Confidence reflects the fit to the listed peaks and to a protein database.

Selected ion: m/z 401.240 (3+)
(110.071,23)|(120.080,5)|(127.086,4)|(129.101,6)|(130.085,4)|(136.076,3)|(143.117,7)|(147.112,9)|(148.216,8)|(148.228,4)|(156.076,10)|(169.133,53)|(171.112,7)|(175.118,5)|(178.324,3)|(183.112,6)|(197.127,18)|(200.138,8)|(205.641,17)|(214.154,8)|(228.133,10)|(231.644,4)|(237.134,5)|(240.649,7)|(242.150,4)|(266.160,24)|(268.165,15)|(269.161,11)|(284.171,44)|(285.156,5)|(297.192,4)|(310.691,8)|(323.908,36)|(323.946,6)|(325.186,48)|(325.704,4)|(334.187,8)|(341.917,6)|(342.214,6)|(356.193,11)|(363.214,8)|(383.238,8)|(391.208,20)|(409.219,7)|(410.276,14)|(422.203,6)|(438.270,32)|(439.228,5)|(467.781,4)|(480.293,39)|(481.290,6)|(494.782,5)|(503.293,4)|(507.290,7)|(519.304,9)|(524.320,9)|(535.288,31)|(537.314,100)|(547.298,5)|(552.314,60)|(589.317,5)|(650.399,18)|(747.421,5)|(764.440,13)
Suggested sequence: PVAGINIGPVHK
Posterior probability: 99%
Other possibilities: none close
Modified residues: none | Molecular formula: C55H92N16O14 | Calculated mass: 1200.6979 Da | Matched intensity: 79% | Bond coverage: 10 of 11 | Cleavage: one end was not made by the enzyme | Residues whose order the peaks leave open: P1-V2
Annotated peaks:
(110.071,23) "imm H"|(120.080,5) "?"|(127.086,4) "?"|(129.101,6) "y1-H2O"|(130.085,4) "y1-NH3"|(136.076,3) "?"|(143.117,7) "int(VA-CO)"|(147.112,9) "y1"|(148.216,8) "?"|(148.228,4) "?"|(156.076,10) "?"|(169.133,53) "a2"|(171.112,7) "int(VA)"|(175.118,5) "?"|(178.324,3) "?"|(183.112,6) "?"|(197.127,18) "b2"|(200.138,8) "int(IN-CO)"|(205.641,17) "?"|(214.154,8) "?"|(228.133,10) "int(IN)"|(231.644,4) "?"|(237.134,5) "int(VH)"|(240.649,7) "y4²⁺"|(242.150,4) "int(AGI)"|(266.160,24) "y2-H2O"|(268.165,15) "b3"|(269.161,11) "y5²⁺"|(284.171,44) "y2"|(285.156,5) "int(GIN)"|(297.192,4) "a4"|(310.691,8) "?"|(323.908,36) "?"|(323.946,6) "?"|(325.186,48) "b4"|(325.704,4) "y6²⁺"|(334.187,8) "int(PVH)"|(341.917,6) "?"|(342.214,6) "?"|(356.193,11) "int(AGIN)"|(363.214,8) "?"|(383.238,8) "y3"|(391.208,20) "int(GPVH)"|(409.219,7) "?"|(410.276,14) "a5"|(422.203,6) "?"|(438.270,32) "b5"|(439.228,5) "?"|(467.781,4) "y9²⁺"|(480.293,39) "y4"|(481.290,6) "?"|(494.782,5) "y10-NH3²⁺"|(503.293,4) "y10²⁺"|(507.290,7) "?"|(519.304,9) "b11-H2O²⁺"|(524.320,9) "a6"|(535.288,31) "b6-NH3"|(537.314,100) "y5"|(547.298,5) "?"|(552.314,60) "b6"|(589.317,5) "?"|(650.399,18) "y6"|(747.421,5) "y7-NH3"|(764.440,13) "y7"

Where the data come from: Species listed for the study: Yarrowia lipolytica and Rhodotorula toruloides. Recorded for this sample: strain: IFO0880; material: cells; method: label-free data-dependent acquisition, Orbitrap Fusion Lumos. The proteins were cleaved with trypsin. Fragmented using HCD.